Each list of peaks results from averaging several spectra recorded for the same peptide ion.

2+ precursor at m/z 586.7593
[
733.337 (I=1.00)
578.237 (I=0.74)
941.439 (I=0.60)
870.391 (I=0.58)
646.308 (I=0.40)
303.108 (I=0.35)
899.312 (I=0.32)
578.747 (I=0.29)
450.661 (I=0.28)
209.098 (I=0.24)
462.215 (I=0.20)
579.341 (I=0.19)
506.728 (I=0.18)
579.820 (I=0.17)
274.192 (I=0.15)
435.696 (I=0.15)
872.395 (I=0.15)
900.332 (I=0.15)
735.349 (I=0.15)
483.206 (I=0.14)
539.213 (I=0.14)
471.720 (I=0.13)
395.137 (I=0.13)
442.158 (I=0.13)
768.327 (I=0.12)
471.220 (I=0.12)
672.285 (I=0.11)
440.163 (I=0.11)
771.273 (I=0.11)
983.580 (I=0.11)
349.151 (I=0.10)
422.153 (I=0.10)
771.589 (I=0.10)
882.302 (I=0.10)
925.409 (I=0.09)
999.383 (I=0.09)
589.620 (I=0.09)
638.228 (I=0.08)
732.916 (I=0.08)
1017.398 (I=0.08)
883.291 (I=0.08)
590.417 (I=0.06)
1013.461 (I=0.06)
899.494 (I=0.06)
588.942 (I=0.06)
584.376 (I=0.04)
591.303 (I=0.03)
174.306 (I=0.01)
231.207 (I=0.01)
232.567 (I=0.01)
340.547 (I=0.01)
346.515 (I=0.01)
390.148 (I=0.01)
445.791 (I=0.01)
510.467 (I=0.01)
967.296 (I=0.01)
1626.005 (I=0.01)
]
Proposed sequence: C(+57.02)AAHSQDEVR, high
Elemental formula: C45H73N17O18S; Share of listed intensity explained: 65%; Bond coverage: 6 of 9; Order not shown by the fragments: Q6-E8, V9-R10
Explained peaks:
209.098,AH internal
274.192,y2
303.108,b3
422.153,b4-H2O
435.696,y7 2+
440.163,b4
462.215,y8-H2O 2+
471.220,y8 2+
471.720,y8 2+ isotope
506.728,y9 2+
578.237,precursor-NH3 2+
578.747,precursor-NH3 2+ isotope
638.228,b6-NH3
646.308,y5
733.337,y6
870.391,y7
882.302,b8-NH3
883.291,b8-NH3 isotope
899.312,b8
941.439,y8

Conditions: Derived from Zea mays. Spectra were acquired by CID fragmentation.